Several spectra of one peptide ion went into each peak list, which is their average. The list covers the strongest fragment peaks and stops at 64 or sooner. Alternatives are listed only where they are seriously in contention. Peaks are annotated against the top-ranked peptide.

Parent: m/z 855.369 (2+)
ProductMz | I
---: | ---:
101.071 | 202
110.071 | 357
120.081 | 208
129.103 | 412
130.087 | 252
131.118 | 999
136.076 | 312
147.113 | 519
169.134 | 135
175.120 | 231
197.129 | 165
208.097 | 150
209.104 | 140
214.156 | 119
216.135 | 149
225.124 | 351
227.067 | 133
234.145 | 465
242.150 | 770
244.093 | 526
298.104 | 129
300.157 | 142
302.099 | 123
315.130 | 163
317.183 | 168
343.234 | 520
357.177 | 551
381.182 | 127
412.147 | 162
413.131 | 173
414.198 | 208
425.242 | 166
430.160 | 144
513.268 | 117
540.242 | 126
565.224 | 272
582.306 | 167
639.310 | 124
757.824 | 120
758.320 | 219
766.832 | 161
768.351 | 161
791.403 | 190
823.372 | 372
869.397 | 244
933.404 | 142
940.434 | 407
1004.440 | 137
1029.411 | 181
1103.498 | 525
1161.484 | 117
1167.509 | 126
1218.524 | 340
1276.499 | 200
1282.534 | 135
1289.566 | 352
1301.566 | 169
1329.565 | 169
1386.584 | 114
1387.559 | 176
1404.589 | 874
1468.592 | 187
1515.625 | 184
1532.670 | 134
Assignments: 147.11 y1; 234.15 y2; 381.18 y3; 933.40 y8; 1004.44 y9; 1167.51 y10; 1282.53 y11; 1468.59 y13; 242.15 b2; 357.18 b3; 1029.41 b9; 1329.57 b12; 129.10 y1-H2O; 130.09 y1-NH3; 216.14 y2-H2O; 317.18 y3-CH4SO; 565.22 y5-NH3; 768.35 y7-CH4SO; 869.40 y8-CH4SO; 940.43 y9-CH4SO; 1103.50 y10-CH4SO; 1218.52 y11-CH4SO; 1289.57 y12-CH4SO; 1404.59 y13-CH4SO; 1532.67 y14-CH4SO; 225.12 b2-NH3; 214.16 a2; 1301.57 a12; 823.37 parent-CH4SO^2+; 302.10 internal DAD; 315.13 internal QDA; 430.16 internal QDAD; 101.07 imm(Q); 136.08 imm(Y)
Matches:
  IQDADYATEVSNM(+15.99)SK + a sodium ion in place of a proton (+21.982 Da) (site open) [0.99]
From protein: Flagellin (fliC, P04949)
Position in protein: 456-470
Species: Escherichia coli

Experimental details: The material is from Escherichia coli. Fragmentation was done with HCD.